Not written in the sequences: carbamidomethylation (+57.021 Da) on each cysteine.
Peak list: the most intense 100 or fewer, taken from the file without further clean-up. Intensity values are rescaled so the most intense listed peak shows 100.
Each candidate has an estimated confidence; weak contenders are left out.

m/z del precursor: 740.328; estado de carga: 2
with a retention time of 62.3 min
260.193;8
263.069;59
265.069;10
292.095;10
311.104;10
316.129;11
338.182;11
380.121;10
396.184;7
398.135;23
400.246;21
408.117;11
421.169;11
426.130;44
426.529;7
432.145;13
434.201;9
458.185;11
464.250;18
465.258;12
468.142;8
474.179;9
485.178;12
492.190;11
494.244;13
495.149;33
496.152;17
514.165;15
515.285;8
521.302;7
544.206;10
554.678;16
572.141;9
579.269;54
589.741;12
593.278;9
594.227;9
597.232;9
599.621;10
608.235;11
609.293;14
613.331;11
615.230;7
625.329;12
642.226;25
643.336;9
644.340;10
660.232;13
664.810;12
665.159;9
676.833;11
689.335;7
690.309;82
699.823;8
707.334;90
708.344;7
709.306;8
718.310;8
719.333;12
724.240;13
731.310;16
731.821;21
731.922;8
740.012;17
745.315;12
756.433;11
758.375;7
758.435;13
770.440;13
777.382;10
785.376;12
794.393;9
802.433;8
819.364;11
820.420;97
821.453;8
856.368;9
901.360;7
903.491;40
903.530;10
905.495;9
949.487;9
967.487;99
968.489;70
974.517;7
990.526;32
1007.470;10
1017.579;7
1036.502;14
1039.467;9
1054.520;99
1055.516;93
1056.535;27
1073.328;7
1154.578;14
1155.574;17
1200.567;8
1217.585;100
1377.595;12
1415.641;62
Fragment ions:
260.193 y2+ +LK
464.250 y4+ +M(ox)G
579.269 y5+ +D
707.334 y6+ +Q
820.420 y7+ +L
967.487 y8+ +F
1054.520 y9+ +S
1217.585 y10+ +Y
609.293 y10++
263.069 b2+ +DM(ox)
426.130 b3+ +Y
660.232 b5+ +SF
901.360 b7+ +LQ
643.336 y6-CH4SO+
689.335 y6-H2O+
690.309 y6-NH3+
903.491 y8-CH4SO+
949.487 y8-H2O+
990.526 y9-CH4SO+
1036.502 y9-H2O+
1200.567 y10-NH3+
408.117 b3-H2O+
495.149 b4-H2O+
642.226 b5-H2O+
398.135 a3+
731.310 prec-H2O++
731.821 prec-NH3++
311.104 int. M(ox)Y
465.258 y4+ isotope
496.152 b4-H2O+ isotope
968.489 y8+ isotope
1055.516 y9+ isotope
Suggested sequence: DM(ox)YSFLQDM(ox)GLK
Confidence: confident, 99%
Calculated mass: 1478.6422 Da
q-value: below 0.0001
Protein: Alpha-2-macroglobulin (A2M, Q7SIH1)
Position in protein: 667-678
Measured neutral mass: 1478.641 Da
Residues whose order the peaks leave open: D1-M2, M9-G10, L11-K12

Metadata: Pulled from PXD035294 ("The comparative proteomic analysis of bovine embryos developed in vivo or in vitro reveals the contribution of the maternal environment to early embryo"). Organism: Bos taurus. Sample conditions: material: pool of 4 embryos; time: 8-12 cell stage. Digested with trypsin. Instrument used: timsTOF.